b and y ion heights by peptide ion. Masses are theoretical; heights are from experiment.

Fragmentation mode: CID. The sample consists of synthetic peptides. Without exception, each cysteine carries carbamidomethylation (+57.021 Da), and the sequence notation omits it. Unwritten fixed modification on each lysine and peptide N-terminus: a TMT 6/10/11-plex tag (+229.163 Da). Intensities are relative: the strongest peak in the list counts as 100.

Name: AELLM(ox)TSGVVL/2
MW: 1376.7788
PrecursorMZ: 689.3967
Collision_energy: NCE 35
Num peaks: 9
231.17 18 y2
543.33 6 b3
575.34 100 y6
656.42 18 b4
803.45 18 b5
904.50 12 b6
991.53 6 b7
1048.55 18 b8
1147.62 59 b9

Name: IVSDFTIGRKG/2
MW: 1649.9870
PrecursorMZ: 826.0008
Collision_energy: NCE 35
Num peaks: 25
343.25 22 b1
380.26 1 y5^2
433.30 8 y2
442.32 18 b2
504.31 37 y7^2
529.35 6 b3
561.83 2 y8^2
589.40 3 y3
605.34 4 y9^2
609.86 6 b9^2
644.38 91 b4
646.42 15 y4
654.88 6 y10^2
759.50 10 y5
788.48 14 b10^2
791.45 8 b5
860.55 9 y6
892.50 9 b6
1005.58 5 b7
1007.62 100 y7
1062.60 4 b8
1122.65 8 y8
1209.68 27 y9
1218.70 6 b9
1308.75 35 y10

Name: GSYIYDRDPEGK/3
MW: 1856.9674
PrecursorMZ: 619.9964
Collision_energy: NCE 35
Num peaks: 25
330.20 3 y4^2
374.22 1 b2
376.28 5 y1
433.30 18 y2
465.76 34 y6^2
523.28 1 y7^2
537.29 5 b3
542.78 8 b7^2
562.34 6 y3
600.30 100 b8^2
604.81 5 y8^2
648.82 1 b9^2
650.37 13 b4
659.39 63 y4
661.35 7 y9^2
713.35 11 b10^2
741.86 1 b11^2
742.88 4 y10^2
774.42 7 y5
786.40 3 y11^2
813.43 5 b5
928.46 19 b6
930.52 5 y6
1045.55 1 y7
1199.59 2 b8

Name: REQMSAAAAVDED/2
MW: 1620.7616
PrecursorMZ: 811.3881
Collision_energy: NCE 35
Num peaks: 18
378.11 1 y3
477.18 1 y4
502.26 6 b7^2
537.78 15 b8^2
548.22 2 y5
573.30 31 b9^2
619.26 1 y6
622.83 22 b10^2
680.35 100 b11^2
690.29 1 y7
744.87 36 b12^2
761.33 2 y8
861.45 2 b5
932.48 2 b6
1003.52 6 b7
1074.56 6 b8
1145.59 4 b9
1244.66 3 b10

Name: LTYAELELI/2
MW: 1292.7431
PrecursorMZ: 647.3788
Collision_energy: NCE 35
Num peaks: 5
245.19 17 y2
807.45 22 b5
920.53 17 b6
1049.57 100 b7
1162.66 6 b8

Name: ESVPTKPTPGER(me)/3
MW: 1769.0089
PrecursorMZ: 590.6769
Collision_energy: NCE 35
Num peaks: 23
189.13 13 y1
359.21 13 b1
446.24 17 b2
472.25 11 y4
514.31 9 y7^2
545.31 34 b3
550.84 62 b6^2
564.83 2 y8^2
573.30 4 y5
599.37 2 b7^2
613.36 39 y9^2
642.37 1 b4
649.89 24 b8^2
662.89 6 y10^2
670.35 42 y6
698.42 2 b9^2
706.41 28 y11^2
726.93 10 b10^2
743.41 5 b5
791.45 100 b11^2
1027.61 1 y7
1100.67 2 b6
1225.71 3 y9

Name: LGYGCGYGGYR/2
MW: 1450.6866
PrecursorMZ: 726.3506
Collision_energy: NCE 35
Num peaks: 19
338.18 1 y2
343.25 29 b1
395.20 2 y3
400.28 26 b2
452.23 7 y4
563.34 26 b3
615.29 6 y5
620.36 15 b4
672.31 25 y6
780.39 20 b5
832.34 10 y7
837.41 32 b6
889.36 46 y8
1000.48 37 b7
1052.43 21 y9
1057.50 22 b8
1109.45 100 y10
1114.52 37 b9
1277.58 26 b10

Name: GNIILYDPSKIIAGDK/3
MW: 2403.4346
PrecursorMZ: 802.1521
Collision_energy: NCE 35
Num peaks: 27
376.28 12 y1
401.23 2 b2
514.32 5 b3
548.32 4 y3
601.90 1 y7^2
619.36 6 y4
627.40 8 b4
645.41 1 y8^2
693.94 100 y9^2
732.45 6 y5
740.49 7 b5
751.45 2 y10^2
780.46 3 b10^2
832.98 2 y11^2
837.01 5 b11^2
845.53 3 y6
889.53 5 y12^2
893.55 8 b12^2
903.55 4 b6
929.07 6 b13^2
946.07 5 y13^2
957.58 1 b14^2
1002.61 2 y14^2
1015.09 17 b15^2
1018.58 64 b7
1115.63 2 b8
1386.87 1 y9

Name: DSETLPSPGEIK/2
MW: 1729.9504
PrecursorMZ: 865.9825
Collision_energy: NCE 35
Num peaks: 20
345.20 6 b1
376.28 12 y1
432.23 4 b2
489.36 13 y2
561.27 15 b3
618.40 9 y3
662.32 35 b4
675.42 4 y4
772.48 39 y5
775.40 58 b5
872.46 2 b6
956.56 100 y7
959.49 13 b7
1069.65 10 y8
1113.56 1 b9
1170.69 10 y9
1242.61 8 b10
1299.74 2 y10
1355.69 6 b11
1386.77 5 y11

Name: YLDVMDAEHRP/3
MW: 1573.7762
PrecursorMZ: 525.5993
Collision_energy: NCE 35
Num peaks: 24
205.12 9 y3^2
269.64 2 y4^2
272.17 13 y2
305.16 21 y5^2
362.67 17 y6^2
393.23 3 b1
409.23 45 y3
428.19 22 y7^2
477.73 71 y8^2
506.32 10 b2
535.24 2 y9^2
538.27 21 y4
591.78 2 y10^2
609.31 32 y5
621.34 77 b3
652.31 16 b9^2
720.41 100 b4
724.34 59 y6
730.36 46 b10^2
851.45 12 b5
855.38 11 y7
966.48 16 b6
1037.52 3 b7
1166.56 6 b8

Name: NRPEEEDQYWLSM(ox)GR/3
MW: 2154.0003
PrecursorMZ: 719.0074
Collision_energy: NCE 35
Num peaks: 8
492.75 11 b6^2
550.26 100 b7^2
614.29 11 b8^2
695.83 16 b9^2
765.37 5 y6
788.87 11 b10^2
845.41 16 b11^2
1056.49 16 y8

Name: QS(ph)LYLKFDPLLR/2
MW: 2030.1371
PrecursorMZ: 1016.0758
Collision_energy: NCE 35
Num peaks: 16
358.23 2 b1
498.34 100 y4
613.37 2 y5
760.44 3 y6
767.41 2 b8^2
801.37 2 b4
914.46 3 b5
929.02 2 b11^2
1117.69 4 y7
1230.78 4 y8
1271.72 3 b6
1393.84 4 y9
1418.78 3 b7
1506.92 4 y10
1533.81 42 b8
1857.03 2 b11

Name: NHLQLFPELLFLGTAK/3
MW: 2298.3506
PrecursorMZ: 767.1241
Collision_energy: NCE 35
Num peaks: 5
835.50 12 b5
927.03 81 b14^2
962.55 100 b15^2
978.62 6 y7
982.57 50 b6